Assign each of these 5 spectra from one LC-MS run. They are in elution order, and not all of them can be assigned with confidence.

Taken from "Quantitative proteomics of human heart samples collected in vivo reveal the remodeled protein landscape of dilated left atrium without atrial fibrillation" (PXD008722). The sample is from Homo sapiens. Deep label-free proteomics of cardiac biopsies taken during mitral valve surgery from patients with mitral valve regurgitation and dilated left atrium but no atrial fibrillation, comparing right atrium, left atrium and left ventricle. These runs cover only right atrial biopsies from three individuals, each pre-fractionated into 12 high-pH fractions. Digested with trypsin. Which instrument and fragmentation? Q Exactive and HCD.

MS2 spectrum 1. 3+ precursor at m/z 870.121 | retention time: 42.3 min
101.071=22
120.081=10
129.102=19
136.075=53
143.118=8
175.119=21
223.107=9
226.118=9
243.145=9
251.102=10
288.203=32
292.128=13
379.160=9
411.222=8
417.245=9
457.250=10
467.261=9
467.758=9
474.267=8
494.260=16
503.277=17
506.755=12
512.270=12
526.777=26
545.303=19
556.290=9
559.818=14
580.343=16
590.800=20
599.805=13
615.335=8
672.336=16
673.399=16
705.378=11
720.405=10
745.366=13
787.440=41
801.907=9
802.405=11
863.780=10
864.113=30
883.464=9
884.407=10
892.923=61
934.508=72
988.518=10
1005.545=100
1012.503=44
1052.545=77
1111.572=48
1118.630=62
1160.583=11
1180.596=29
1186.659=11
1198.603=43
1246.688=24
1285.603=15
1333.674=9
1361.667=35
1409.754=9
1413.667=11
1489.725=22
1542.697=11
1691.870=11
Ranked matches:
* VAQGIREEEVSYQLAFNKQELR selected as M+1 0.99
Peak assignments:
101.071=22 <imm. Q>
120.081=10 <imm. F>
129.102=19 <n/a>
136.075=53 <imm. Y>
143.118=8 <a2>
175.119=21 <y1>
223.107=9 <int. SY-CO>
226.118=9 <n/a>
243.145=9 <int. NK>
251.102=10 <int. SY>
288.203=32 <y2>
292.128=13 <int. YQ>
379.160=9 <int. SYQ>
411.222=8 <n/a>
417.245=9 <y3>
457.250=10 <n/a>
467.261=9 <n/a>
467.758=9 <y7++>
474.267=8 <n/a>
494.260=16 <n/a>
503.277=17 <y8++>
506.755=12 <b9++>
512.270=12 <n/a>
526.777=26 <n/a>
545.303=19 <y4>
556.290=9 <b10++>
559.818=14 <y9++>
580.343=16 <n/a>
590.800=20 <b11-H2O++>
599.805=13 <b11++>
615.335=8 <y10-NH3++>
672.336=16 <b12-H2O++>
673.399=16 <y5>
705.378=11 <y11++>
720.405=10 <n/a>
745.366=13 <b13++>
787.440=41 <y6>
801.907=9 <b14++>
802.405=11 <b14++ 13C>
863.780=10 <precursor-H2O+++>
864.113=30 <precursor-NH3+++>
883.464=9 <b8>
884.407=10 <n/a>
892.923=61 <n/a>
934.508=72 <y7>
988.518=10 <y8-NH3>
1005.545=100 <y8>
1012.503=44 <b9>
1052.545=77 <n/a>
1111.572=48 <b10>
1118.630=62 <y9>
1160.583=11 <b20++>
1180.596=29 <b11-H2O>
1186.659=11 <n/a>
1198.603=43 <b11>
1246.688=24 <y10>
1285.603=15 <n/a>
1333.674=9 <a12>
1361.667=35 <b12>
1409.754=9 <y11>
1413.667=11 <n/a>
1489.725=22 <b13>
1542.697=11 <n/a>
1691.870=11 <n/a>

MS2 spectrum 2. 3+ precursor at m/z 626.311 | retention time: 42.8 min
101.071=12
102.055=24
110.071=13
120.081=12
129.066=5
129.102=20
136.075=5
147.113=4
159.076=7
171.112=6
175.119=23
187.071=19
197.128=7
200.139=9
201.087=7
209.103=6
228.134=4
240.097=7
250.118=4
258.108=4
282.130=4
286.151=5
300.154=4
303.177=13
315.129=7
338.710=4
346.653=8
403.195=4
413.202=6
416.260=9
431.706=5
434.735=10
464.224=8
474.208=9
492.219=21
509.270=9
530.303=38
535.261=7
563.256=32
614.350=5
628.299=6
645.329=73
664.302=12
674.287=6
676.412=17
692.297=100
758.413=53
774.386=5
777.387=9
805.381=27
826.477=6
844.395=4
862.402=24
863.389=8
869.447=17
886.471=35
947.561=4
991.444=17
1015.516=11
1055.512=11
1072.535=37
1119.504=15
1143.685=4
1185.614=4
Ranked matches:
* HAD[Dehydrated]SVAELGEQIDNLQR 0.65
* HADS[Dehydrated]VAELGEQIDNLQR 0.20
Positional isomers that this scan does not fully resolve.
Peak assignments, assuming the first:
101.071=12 <imm. Q>
102.055=24 <imm. E>
110.071=13 <imm. H>
120.081=12 <n/a>
129.066=5 <n/a>
129.102=20 <n/a>
136.075=5 <n/a>
147.113=4 <n/a>
159.076=7 <int. GE-CO>
171.112=6 <int. VA>
175.119=23 <y1>
187.071=19 <int. GE>
197.128=7 <n/a>
200.139=9 <int. NL-CO>
201.087=7 <int. AE>
209.103=6 <b2>
228.134=4 <int. NL>
240.097=7 <int. EQ-H2O>
250.118=4 <n/a>
258.108=4 <int. EQ>
282.130=4 <b6++>
286.151=5 <y2-NH3>
300.154=4 <int. VAE>
303.177=13 <y2>
315.129=7 <int. GEQ>
338.710=4 <n/a>
346.653=8 <b7++>
403.195=4 <b8++>
413.202=6 <n/a>
416.260=9 <y3>
431.706=5 <b9++>
434.735=10 <y7-H2O++>
464.224=8 <a5>
474.208=9 <b5-H2O>
492.219=21 <b5>
509.270=9 <n/a>
530.303=38 <y4>
535.261=7 <a6>
563.256=32 <b6>
614.350=5 <n/a>
628.299=6 <y5-NH3>
645.329=73 <y5>
664.302=12 <a7>
674.287=6 <b7-H2O>
676.412=17 <n/a>
692.297=100 <b7>
758.413=53 <y6>
774.386=5 <n/a>
777.387=9 <a8>
805.381=27 <b8>
826.477=6 <n/a>
844.395=4 <b9-H2O>
862.402=24 <b9>
863.389=8 <n/a>
869.447=17 <y7-NH3>
886.471=35 <y7>
947.561=4 <n/a>
991.444=17 <b10>
1015.516=11 <y8>
1055.512=11 <y9-NH3>
1072.535=37 <y9>
1119.504=15 <b11>
1143.685=4 <n/a>
1185.614=4 <y10>

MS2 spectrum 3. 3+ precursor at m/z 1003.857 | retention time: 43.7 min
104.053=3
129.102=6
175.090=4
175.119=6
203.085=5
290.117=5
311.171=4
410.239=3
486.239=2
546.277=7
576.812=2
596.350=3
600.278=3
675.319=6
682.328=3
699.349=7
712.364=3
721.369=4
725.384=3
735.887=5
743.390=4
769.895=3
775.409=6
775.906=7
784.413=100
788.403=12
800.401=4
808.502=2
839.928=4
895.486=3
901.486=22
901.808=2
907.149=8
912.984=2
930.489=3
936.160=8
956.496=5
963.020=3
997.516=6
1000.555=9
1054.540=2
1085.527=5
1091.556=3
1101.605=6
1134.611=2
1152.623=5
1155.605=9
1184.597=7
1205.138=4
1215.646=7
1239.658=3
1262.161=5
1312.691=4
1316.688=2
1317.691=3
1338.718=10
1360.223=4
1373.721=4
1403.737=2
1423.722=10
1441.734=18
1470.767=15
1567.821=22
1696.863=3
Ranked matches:
* MASPVNVKEEVKEPPGTNTVILEYAHR selected as M+1 0.99
Peak assignments:
104.053=3 <imm. M>
129.102=6 <n/a>
175.090=4 <a2>
175.119=6 <y1>
203.085=5 <b2>
290.117=5 <b3>
311.171=4 <int. PVN>
410.239=3 <int. PVNV>
486.239=2 <b5>
546.277=7 <y4>
576.812=2 <n/a>
596.350=3 <n/a>
600.278=3 <b6>
675.319=6 <y5>
682.328=3 <b7-NH3>
699.349=7 <b7>
712.364=3 <b13-H2O++>
721.369=4 <b13++>
725.384=3 <n/a>
735.887=5 <y13++>
743.390=4 <n/a>
769.895=3 <b14++>
775.409=6 <y14-H2O++>
775.906=7 <y14-NH3++>
784.413=100 <y14++>
788.403=12 <y6>
800.401=4 <n/a>
808.502=2 <n/a>
839.928=4 <y15-H2O++>
895.486=3 <n/a>
901.486=22 <y7>
901.808=2 <n/a>
907.149=8 <y24+++>
912.984=2 <y16++>
930.489=3 <n/a>
936.160=8 <y25+++>
956.496=5 <n/a>
963.020=3 <n/a>
997.516=6 <precursor-H2O+++>
1000.555=9 <y8>
1054.540=2 <b20++>
1085.527=5 <b10>
1091.556=3 <y19++>
1101.605=6 <y9>
1134.611=2 <n/a>
1152.623=5 <n/a>
1155.605=9 <y20++>
1184.597=7 <b11>
1205.138=4 <y21++>
1215.646=7 <y10>
1239.658=3 <n/a>
1262.161=5 <y22++>
1312.691=4 <b12>
1316.688=2 <y11>
1317.691=3 <y11 13C>
1338.718=10 <n/a>
1360.223=4 <y24++>
1373.721=4 <y12>
1403.737=2 <y25++>
1423.722=10 <b13-H2O>
1441.734=18 <b13>
1470.767=15 <y13>
1567.821=22 <y14>
1696.863=3 <y15>

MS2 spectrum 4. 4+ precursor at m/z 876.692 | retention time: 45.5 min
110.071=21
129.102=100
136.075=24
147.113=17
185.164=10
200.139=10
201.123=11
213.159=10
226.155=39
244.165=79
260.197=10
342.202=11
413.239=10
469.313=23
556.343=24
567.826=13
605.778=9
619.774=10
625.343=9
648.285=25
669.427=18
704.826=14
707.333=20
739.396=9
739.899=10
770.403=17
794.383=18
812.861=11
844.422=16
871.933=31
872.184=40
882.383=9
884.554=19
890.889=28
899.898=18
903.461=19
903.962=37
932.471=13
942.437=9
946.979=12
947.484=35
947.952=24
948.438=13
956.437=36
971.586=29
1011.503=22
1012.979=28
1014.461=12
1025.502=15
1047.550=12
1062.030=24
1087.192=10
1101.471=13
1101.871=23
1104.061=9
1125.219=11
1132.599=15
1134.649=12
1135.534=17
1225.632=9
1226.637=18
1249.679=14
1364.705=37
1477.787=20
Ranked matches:
* KAASAYDYGSSHGLTDSSLLLDDYSSKLSPKPK selected as M+2 0.99
Peak assignments:
110.071=21 <imm. H>
129.102=100 <y1-H2O>
136.075=24 <imm. Y>
147.113=17 <y1>
185.164=10 <n/a>
200.139=10 <b2>
201.123=11 <int. SL>
213.159=10 <n/a>
226.155=39 <y2-H2O>
244.165=79 <y2>
260.197=10 <n/a>
342.202=11 <int. LLD>
413.239=10 <n/a>
469.313=23 <y4>
556.343=24 <y5>
567.826=13 <y10++>
605.778=9 <n/a>
619.774=10 <b12++>
625.343=9 <y11++>
648.285=25 <b13++>
669.427=18 <y6>
704.826=14 <b14++>
707.333=20 <b7>
739.396=9 <y13++>
739.899=10 <y13++ 13C>
770.403=17 <n/a>
794.383=18 <n/a>
812.861=11 <b16++>
844.422=16 <n/a>
871.933=31 <precursor-NH3++++>
872.184=40 <precursor-NH3++++ 13C>
882.383=9 <n/a>
884.554=19 <y8>
890.889=28 <b18-H2O++>
899.898=18 <b18++>
903.461=19 <n/a>
903.962=37 <n/a>
932.471=13 <y26+++>
942.437=9 <n/a>
946.979=12 <n/a>
947.484=35 <n/a>
947.952=24 <n/a>
948.438=13 <n/a>
956.437=36 <b19++>
971.586=29 <y9>
1011.503=22 <n/a>
1012.979=28 <b20++>
1014.461=12 <b10>
1025.502=15 <n/a>
1047.550=12 <y19++>
1062.030=24 <n/a>
1087.192=10 <n/a>
1101.471=13 <b11>
1101.871=23 <n/a>
1104.061=9 <n/a>
1125.219=11 <y32+++>
1132.599=15 <y21++>
1134.649=12 <y10>
1135.534=17 <n/a>
1225.632=9 <n/a>
1226.637=18 <n/a>
1249.679=14 <y11>
1364.705=37 <y12>
1477.787=20 <y13>

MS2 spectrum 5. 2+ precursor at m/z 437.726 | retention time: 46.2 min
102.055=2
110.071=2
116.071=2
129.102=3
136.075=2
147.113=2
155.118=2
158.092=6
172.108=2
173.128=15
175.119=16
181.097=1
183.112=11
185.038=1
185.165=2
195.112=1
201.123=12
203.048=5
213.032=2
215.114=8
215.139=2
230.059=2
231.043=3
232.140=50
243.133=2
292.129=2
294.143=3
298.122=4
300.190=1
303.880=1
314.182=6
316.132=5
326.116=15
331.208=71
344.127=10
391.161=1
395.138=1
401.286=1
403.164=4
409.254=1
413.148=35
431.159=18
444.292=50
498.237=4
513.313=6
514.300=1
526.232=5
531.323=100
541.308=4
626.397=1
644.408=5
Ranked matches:
* C[Pyro-carbamidomethyl]SLSLVGR 0.75
* something else 0.25
Peak assignments:
102.055=2 <n/a>
110.071=2 <n/a>
116.071=2 <n/a>
129.102=3 <n/a>
136.075=2 <n/a>
147.113=2 <n/a>
155.118=2 <n/a>
158.092=6 <y1-NH3>
172.108=2 <n/a>
173.128=15 <int. SL-CO>
175.119=16 <y1>
181.097=1 <n/a>
183.112=11 <int. SL-H2O>
185.038=1 <n/a>
185.165=2 <n/a>
195.112=1 <n/a>
201.123=12 <int. SL>
203.048=5 <a2>
213.032=2 <b2-H2O>
215.114=8 <y2-NH3>
215.139=2 <n/a>
230.059=2 <n/a>
231.043=3 <b2>
232.140=50 <y2>
243.133=2 <n/a>
292.129=2 <n/a>
294.143=3 <n/a>
298.122=4 <n/a>
300.190=1 <int. SLV>
303.880=1 <n/a>
314.182=6 <y3-NH3>
316.132=5 <a3>
326.116=15 <b3-H2O>
331.208=71 <y3>
344.127=10 <b3>
391.161=1 <n/a>
395.138=1 <n/a>
401.286=1 <n/a>
403.164=4 <a4>
409.254=1 <n/a>
413.148=35 <b4-H2O>
431.159=18 <b4>
444.292=50 <y4>
498.237=4 <n/a>
513.313=6 <y5-H2O>
514.300=1 <y5-NH3>
526.232=5 <b5-H2O>
531.323=100 <y5>
541.308=4 <n/a>
626.397=1 <y6-H2O>
644.408=5 <y6>